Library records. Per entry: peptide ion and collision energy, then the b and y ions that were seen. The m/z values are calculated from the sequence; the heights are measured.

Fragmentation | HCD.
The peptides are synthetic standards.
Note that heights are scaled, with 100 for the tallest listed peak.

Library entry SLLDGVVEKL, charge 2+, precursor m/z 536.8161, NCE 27
132.102	4	y1
201.123	63	b2
260.197	15	y2
314.207	8	b3
389.239	13	y3
429.234	4	b4
436.758	6	y8^2
488.308	18	y4
493.300	2	y9^2
585.324	5	b6
587.376	3	y5
644.398	28	y6
684.393	2	b7
759.425	61	y7
813.435	2	b8
872.509	100	y8

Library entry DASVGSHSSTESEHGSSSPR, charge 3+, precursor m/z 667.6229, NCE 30
187.071	27	b2
274.103	49	b3
364.178	52	y7^2
472.215	25	y9^2
533.268	21	y5
590.289	76	y6
630.776	27	y12^2
674.292	42	y13^2
706.290	27	b14^2
727.348	22	y7
742.822	58	y14^2
786.338	22	y15^2
814.848	100	y16^2
864.383	50	y17^2
907.899	23	y18^2

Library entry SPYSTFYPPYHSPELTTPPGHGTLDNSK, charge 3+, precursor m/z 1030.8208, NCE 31
147.113	4	y1
185.092	31	b2
348.155	31	b3
348.188	13	y3
435.187	17	b4
463.215	6	y4
513.254	16	y10^2
536.235	5	b5
561.781	47	y11^2
612.304	5	y12^2
677.346	6	y6
683.304	13	b6
734.368	29	y7
832.418	5	y16^2
846.367	7	b7
871.427	5	y8
928.448	22	y9
944.463	5	y18^2
1025.501	34	y10
1122.554	100	y11
1123.048	62	y21^2
1204.579	8	y22^2
1223.601	14	y12
1324.649	7	y13
1340.595	5	b11
1437.733	6	y14
1663.829	13	y16

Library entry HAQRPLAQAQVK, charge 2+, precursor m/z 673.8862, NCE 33
147.113	13	y1
209.103	13	b2
246.181	17	y2
445.277	7	y4
451.751	14	b8^2
487.270	21	b9^2
493.263	10	b4
551.299	100	b10^2
569.838	9	y10^2
600.833	39	b11^2
605.357	6	y11^2
854.509	7	y8
902.495	9	b8
973.533	11	b9
1101.591	20	b10
1200.660	6	b11

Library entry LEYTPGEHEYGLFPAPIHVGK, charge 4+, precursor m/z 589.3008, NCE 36
147.113	6	y1
152.105	2	y3^2
204.134	10	y2
243.134	57	b2
303.203	13	y3
325.703	24	y6^2
361.221	3	y7^2
379.226	5	y11^3
406.197	7	b3
409.748	19	y8^2
440.262	43	y4
483.282	4	y9^2
507.245	5	b4
553.346	10	y5
638.778	4	b11^2
650.398	100	y6
721.436	21	y7
818.488	52	y8
924.476	3	y17^2
965.557	4	y9
1135.662	2	y11
1276.548	12	b11
1298.726	1	y12
1389.632	7	b12

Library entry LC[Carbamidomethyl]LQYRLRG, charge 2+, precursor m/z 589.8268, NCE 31
232.140	8	y2
274.122	100	b2
345.224	12	y3
387.206	15	b3
396.727	6	y6^2
453.269	17	y7^2
515.265	6	b4
533.285	30	y8^2
552.311	37	b8^2
792.448	11	y6
834.429	12	b6
905.532	13	y7
947.513	7	b7
1065.562	5	y8